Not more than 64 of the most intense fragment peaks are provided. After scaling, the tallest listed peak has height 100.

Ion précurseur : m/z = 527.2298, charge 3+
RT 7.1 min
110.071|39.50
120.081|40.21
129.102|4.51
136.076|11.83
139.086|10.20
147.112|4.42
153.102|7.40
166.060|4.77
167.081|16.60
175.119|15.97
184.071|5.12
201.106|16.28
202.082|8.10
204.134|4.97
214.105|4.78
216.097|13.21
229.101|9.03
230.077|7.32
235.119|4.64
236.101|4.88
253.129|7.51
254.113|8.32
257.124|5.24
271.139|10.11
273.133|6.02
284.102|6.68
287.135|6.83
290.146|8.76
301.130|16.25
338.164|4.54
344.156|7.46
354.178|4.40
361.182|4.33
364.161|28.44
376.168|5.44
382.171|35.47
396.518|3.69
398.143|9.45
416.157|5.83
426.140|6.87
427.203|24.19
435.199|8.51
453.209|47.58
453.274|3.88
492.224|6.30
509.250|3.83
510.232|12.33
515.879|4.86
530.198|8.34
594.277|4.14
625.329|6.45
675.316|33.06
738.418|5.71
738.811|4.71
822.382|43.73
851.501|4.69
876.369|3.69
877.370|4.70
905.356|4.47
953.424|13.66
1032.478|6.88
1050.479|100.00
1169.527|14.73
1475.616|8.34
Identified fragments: 175.119 [y1+ +R]; 290.146 [y2+ +D]; 427.203 [y3+ +H]; 214.105 [y3++]; 675.316 [y5+ +FT]; 338.164 [y5++]; 822.382 [y6+ +F]; 953.424 [y7+ +M]; 1050.479 [y8+ +P]; 594.277 [y9++ +H]; 396.518 [y9+++]; 230.077 [b2+ +ND]; 530.198 [b4+ +YH]; 905.356 [b7+ +PMF]; 1032.478 [y8-H2O+]; 1169.527 [y9-H2O+]; 202.082 [a2+]; 877.370 [a7+]; 201.106 [int(PM-CO)]; 229.101 [int(PM)]; 235.119 [int(HP)]; 273.133 [int(YH-CO)]; 301.130 [int(YH)]; 376.168 [int(PMF)]; 416.157 [int(DYH)]; 110.071 [Imm-H]; 120.081 [Imm-F]; 136.076 [Imm-Y]
Leading candidate: NDYHPMFFTHDR (0.99)
Chemical formula: C71H94N20O20S | Theoretical neutral mass: 1578.6674 Da | Cleavages seen: 9 of 11 | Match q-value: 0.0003 | Measured neutral mass: 1578.668 Da | Stretches of unproven order: N1-D2, F8-T9

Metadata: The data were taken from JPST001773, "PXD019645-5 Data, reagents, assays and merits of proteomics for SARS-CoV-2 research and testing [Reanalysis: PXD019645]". Proteins were cut into peptides with trypsin. Source instrument: Orbitrap Fusion Lumos.